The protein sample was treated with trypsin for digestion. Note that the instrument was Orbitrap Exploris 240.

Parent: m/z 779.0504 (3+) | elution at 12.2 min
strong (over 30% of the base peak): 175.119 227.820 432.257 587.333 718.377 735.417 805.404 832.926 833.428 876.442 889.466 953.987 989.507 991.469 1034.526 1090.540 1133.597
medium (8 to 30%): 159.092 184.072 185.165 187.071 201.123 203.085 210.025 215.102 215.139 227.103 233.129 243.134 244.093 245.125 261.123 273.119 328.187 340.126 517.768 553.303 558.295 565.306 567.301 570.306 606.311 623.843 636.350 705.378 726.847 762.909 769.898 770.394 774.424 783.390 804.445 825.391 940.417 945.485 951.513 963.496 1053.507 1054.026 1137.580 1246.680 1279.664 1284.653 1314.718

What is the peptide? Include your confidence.
GGGGEAELVLRDQIDFMDVSAR
Confidence: 99%

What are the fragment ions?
{"y1+": 175.119, "y17++": 989.507, "y16++": 953.987, "y15++": 889.466, "y14++ iso1": 833.428, "y14++": 832.926, "y4+": 432.257, "y8+": 940.417, "y7+": 825.391, "y13++": 783.390, "internal-GGE": 244.093, "y18++": 1054.026, "b5-H2O+": 340.126, "y12++": 726.847, "y9+": 1053.507}

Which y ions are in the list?
y1, y4, y7, y8, y9, y12, y13, y14, y15, y16, y17 and y18.

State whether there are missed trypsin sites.
1 left uncut: after R11.